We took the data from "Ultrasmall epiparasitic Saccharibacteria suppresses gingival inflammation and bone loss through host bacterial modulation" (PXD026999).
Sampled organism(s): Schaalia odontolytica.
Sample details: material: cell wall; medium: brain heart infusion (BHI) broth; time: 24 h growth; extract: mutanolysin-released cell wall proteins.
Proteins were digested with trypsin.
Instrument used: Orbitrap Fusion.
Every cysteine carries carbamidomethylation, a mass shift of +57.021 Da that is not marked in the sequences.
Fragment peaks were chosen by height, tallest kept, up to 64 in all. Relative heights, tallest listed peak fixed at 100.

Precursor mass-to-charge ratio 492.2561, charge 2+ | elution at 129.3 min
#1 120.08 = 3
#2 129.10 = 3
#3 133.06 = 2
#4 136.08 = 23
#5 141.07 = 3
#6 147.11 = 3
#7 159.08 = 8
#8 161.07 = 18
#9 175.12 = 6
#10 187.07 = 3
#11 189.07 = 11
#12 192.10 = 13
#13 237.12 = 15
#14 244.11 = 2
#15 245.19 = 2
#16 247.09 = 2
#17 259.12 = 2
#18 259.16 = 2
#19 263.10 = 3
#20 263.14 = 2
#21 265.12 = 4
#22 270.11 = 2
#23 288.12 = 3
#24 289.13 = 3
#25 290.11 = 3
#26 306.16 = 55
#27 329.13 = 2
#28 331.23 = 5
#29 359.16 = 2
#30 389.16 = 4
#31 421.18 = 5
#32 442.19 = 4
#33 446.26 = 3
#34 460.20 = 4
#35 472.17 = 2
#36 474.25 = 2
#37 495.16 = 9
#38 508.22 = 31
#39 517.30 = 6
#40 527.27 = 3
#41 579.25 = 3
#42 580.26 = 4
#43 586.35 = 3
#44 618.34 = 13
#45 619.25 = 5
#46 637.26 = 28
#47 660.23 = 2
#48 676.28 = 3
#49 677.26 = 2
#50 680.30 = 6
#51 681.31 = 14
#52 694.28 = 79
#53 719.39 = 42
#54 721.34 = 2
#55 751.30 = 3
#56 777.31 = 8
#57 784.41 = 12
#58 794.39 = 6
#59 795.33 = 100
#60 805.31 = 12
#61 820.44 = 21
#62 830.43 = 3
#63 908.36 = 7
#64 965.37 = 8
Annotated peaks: y1-H2O = 129.10 | imm. Y = 136.08 | y1 = 147.11 | a2 = 237.12 | b2 = 265.12 | int(TAD-H2O) = 270.11 | int(TAD) = 288.12 | y3 = 331.23 | int(TADA) = 359.16 | int(TTAD) = 389.16 | y4 = 446.26 | y5 = 517.30 | y6 = 618.34 | y7 = 719.39 | y8 = 820.44
Candidate: YTTTADAIK, 99%
PTMs: none
Calculated mass: 982.4971 Da
Mass error: +0.5 ppm
Intensity explained: 23%
Precursor neutral mass: 982.498 Da
Peptide ends: one end was not made by the enzyme
Residues whose order the peaks leave open: A7-I8